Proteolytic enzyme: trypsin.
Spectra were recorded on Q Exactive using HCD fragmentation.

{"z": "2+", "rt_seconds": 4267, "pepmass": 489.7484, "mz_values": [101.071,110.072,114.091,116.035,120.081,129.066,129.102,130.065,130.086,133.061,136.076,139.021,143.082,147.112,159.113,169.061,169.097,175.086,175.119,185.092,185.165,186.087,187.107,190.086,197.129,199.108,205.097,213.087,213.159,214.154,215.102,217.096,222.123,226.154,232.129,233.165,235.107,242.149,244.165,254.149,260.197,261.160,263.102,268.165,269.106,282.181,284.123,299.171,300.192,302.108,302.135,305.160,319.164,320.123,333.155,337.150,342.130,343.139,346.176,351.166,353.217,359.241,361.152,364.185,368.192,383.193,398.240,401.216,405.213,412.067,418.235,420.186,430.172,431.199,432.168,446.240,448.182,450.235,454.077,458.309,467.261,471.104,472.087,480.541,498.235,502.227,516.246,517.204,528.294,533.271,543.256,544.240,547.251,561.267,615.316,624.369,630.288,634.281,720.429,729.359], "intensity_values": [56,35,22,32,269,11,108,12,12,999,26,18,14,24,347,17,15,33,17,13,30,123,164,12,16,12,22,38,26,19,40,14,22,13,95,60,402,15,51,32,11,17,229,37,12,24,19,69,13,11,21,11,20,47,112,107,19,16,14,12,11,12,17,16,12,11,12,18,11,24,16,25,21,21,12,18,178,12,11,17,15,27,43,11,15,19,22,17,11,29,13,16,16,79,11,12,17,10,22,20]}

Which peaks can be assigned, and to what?
101.071 imm. Q
116.035 y(1)-NH3
120.081 imm. F
133.061 y(1)
159.113 internal VS-CO
169.097 internal VS-H2O
185.165 internal IV-CO
186.087 internal GQ
187.107 internal VS
205.097 internal FG
213.159 internal IV
214.154 internal QI-CO
215.102 y(2)-NH3
232.129 y(2)
235.107 a(2)
242.149 internal QI
263.102 b(2)
282.181 internal IVS-H2O
299.171 internal GQI
300.192 internal IVS
302.135 y(3)-NH3
319.164 y(3)
320.123 b(3)
333.155 internal FGQ
398.240 internal GQIV
420.186 a(4)
430.172 b(4)-H2O
446.240 internal FGQI
448.182 b(4)
533.271 a(5)
543.256 b(5)-H2O
544.240 b(5)-NH3
561.267 b(5)
729.359 b(7)-H2O

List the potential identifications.
#1 DFGQIVSVN [99%]

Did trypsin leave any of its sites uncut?
Count: 0.

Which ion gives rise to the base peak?
The ion at m/z 133.061 is y(1), corresponding to the last residue (N), charge 1+.

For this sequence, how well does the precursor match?
+0.4 ppm, based on a calculated m/z of 489.7482.